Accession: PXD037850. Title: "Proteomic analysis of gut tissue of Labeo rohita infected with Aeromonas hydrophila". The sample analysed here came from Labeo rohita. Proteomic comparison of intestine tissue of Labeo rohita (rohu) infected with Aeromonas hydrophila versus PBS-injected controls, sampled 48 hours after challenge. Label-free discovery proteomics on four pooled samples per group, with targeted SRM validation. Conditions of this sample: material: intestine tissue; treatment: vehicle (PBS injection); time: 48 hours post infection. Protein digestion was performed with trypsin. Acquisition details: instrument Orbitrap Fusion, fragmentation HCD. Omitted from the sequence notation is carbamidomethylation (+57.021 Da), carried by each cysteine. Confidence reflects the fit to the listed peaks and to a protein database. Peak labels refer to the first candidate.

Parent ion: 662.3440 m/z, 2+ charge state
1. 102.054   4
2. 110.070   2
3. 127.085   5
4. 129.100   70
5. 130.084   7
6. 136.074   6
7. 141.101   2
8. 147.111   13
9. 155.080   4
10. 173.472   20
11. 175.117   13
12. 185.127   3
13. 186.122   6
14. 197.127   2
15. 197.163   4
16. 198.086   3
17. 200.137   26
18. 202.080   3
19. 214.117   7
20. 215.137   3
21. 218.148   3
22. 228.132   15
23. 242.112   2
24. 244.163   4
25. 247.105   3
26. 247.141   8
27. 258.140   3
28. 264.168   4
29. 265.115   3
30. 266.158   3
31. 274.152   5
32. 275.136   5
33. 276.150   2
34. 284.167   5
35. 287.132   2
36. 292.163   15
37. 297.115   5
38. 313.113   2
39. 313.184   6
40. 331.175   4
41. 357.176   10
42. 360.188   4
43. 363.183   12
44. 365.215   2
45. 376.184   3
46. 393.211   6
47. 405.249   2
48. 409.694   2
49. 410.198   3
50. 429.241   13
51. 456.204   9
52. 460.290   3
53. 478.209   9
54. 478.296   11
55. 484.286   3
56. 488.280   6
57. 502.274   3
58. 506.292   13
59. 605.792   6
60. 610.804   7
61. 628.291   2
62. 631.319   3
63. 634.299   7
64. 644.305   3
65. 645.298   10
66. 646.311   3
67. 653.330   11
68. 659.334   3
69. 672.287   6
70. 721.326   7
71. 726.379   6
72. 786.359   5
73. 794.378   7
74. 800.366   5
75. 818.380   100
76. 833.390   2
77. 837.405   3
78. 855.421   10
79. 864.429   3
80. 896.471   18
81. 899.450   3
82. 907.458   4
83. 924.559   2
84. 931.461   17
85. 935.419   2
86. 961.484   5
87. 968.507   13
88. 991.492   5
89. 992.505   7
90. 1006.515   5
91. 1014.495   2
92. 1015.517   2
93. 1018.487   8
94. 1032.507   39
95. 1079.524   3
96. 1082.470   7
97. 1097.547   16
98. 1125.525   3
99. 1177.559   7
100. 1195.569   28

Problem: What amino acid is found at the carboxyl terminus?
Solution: Lysine, symbol K.

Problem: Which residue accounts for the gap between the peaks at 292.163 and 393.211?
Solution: Between the peaks lies a gap of 101.048, matching threonine (T), for which the residue mass is 101.048.

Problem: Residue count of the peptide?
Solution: Residue count: 12.

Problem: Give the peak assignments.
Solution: 147.11 [y1], 276.15 [y2], 363.18 [y3], 478.21 [y4], 634.30 [y6], 721.33 [y7], 818.38 [y8], 409.69 [y8++], 931.46 [y9], 1032.51 [y10], 1195.57 [y11], 292.16 [b2], 393.21 [b3], 506.29 [b4], 961.48 [b9], 1177.56 [b11], 129.10 [y1-H2O], 130.08 [y1-NH3], 258.14 [y2-H2O], 800.37 [y8-H2O], 1014.50 [y10-H2O], 274.15 [b2-H2O], 275.14 [b2-NH3], 376.18 [b3-NH3], 488.28 [b4-H2O], 264.17 [a2], 365.22 [a3], 478.30 [a4], 653.33 [prec-H2O++], 197.13 [int TL-H2O], 215.14 [int TL], 242.11 [int PSG], 247.11 [int YT-H2O], 265.12 [int YT], 456.20 [int PSGVD], 102.05 [imm E], 136.07 [imm Y]

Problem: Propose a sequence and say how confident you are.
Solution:
1. KYTLPSGVDSEK, 0.99

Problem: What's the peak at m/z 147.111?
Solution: The peak at m/z 147.111 is assigned to y1, which represents the last residue (K), charge 1+.